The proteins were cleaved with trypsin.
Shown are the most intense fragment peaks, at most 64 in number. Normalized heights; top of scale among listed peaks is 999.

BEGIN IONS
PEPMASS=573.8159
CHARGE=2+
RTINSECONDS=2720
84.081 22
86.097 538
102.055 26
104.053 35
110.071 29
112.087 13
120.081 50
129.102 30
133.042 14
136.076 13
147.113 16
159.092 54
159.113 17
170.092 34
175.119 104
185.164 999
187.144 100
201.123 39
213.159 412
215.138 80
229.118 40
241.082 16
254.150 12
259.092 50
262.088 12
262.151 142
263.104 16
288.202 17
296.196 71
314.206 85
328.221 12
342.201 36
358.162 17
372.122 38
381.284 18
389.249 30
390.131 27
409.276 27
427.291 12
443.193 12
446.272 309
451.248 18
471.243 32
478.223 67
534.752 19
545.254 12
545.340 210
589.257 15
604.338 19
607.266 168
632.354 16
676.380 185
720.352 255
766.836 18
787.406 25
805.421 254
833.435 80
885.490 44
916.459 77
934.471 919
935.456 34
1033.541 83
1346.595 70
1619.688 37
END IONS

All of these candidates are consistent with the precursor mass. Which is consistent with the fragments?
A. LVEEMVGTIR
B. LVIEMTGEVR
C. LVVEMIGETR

A, peptide LVEEMVGTIR.

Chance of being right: 0.99
Marked peaks:
imm. L/I: 86.097
imm. E: 102.055
imm. M: 104.053
imm. R-NH3: 112.087
y1: 175.119
a2: 185.164
TI-CO internal: 187.144
VE-CO internal: 201.123
b2: 213.159
TI internal: 215.138
VE internal: 229.118
EE-H2O internal: 241.082
EE internal: 259.092
y2: 288.202
a3: 314.206
b3: 342.201
VEE internal: 358.162
EEM-H2O internal: 372.122
y3: 389.249
EEM internal: 390.131
y4: 446.272
b4: 471.243
y5: 545.340
y6: 676.380
y7-H2O: 787.406
y7: 805.421
y8-H2O: 916.459
y8: 934.471
y9: 1033.541
Another precursor seems to contribute: LVTLLETDSR (2+), giving y2 262.151, b4 427.291, y4 478.223, y5 607.266, y6 720.352, y7 833.435, b8 885.490